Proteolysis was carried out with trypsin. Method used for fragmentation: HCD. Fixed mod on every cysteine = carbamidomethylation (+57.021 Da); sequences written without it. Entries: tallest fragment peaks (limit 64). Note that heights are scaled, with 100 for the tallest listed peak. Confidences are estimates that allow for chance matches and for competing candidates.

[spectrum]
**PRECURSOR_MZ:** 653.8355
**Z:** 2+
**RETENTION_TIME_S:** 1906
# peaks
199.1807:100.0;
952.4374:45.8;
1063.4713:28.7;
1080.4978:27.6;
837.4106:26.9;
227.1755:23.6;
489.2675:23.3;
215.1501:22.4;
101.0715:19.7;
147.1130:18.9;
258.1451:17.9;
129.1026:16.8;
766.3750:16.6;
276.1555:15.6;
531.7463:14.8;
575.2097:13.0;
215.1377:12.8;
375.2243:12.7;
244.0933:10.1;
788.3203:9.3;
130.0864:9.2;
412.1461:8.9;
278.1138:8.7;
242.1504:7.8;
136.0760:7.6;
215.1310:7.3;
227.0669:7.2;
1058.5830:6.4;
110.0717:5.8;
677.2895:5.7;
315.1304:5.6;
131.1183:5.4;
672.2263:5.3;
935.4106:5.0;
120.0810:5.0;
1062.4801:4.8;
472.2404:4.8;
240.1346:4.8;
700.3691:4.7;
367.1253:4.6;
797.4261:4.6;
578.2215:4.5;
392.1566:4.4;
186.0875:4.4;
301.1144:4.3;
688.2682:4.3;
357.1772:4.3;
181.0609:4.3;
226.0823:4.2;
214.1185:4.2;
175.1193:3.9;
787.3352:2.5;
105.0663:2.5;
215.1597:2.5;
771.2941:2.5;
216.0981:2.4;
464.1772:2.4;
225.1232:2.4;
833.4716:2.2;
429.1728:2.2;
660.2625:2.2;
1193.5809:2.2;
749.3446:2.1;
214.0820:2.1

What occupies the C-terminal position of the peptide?
The residue is lysine (K).

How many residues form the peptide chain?
Peptide length = 11 residues.

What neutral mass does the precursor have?
1305.656 Da; that is (m/z − 1.00728) times 2.

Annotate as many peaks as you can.
| m/z | ion |
|---|---|
| 101.0715 | Imm-Q |
| 129.1026 | y(1)-H2O |
| 130.0864 | y(1)-NH3 |
| 136.0760 | Imm-Y |
| 147.1130 | y(1) |
| 186.0875 | internal-AN |
| 199.1807 | a(2) |
| 214.1185 | internal-NV |
| 216.0981 | internal-QD-CO |
| 227.1755 | b(2) |
| 242.1504 | internal-LQ |
| 244.0933 | internal-QD |
| 258.1451 | y(2)-H2O |
| 276.1555 | y(2) |
| 278.1138 | internal-NY |
| 301.1144 | internal-DAN |
| 315.1304 | internal-QDA |
| 357.1772 | internal-LQD |
| 375.2243 | y(3) |
| 392.1566 | internal-NYN |
| 429.1728 | internal-QDAN |
| 464.1772 | internal-DANY |
| 472.2404 | y(4)-NH3 |
| 489.2675 | y(4) |
| 531.7463 | y(9)-H2O²⁺ |
| 749.3446 | y(6)-NH3 |
| 766.3750 | y(6) |
| 837.4106 | y(7) |
| 935.4106 | y(8)-NH3 |
| 952.4374 | y(8) |
| 1062.4801 | y(9)-H2O |
| 1063.4713 | y(9)-NH3 |
| 1080.4978 | y(9) |
| 1193.5809 | y(10) |

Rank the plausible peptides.
LLQDANYNVEK
Confidence in the match: confident, 99%

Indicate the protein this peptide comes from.
ATP-dependent clpX-like chaperone, mitochondrial (CLPX, O76031, Homo sapiens), residues 339 to 349.

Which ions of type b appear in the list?
b2.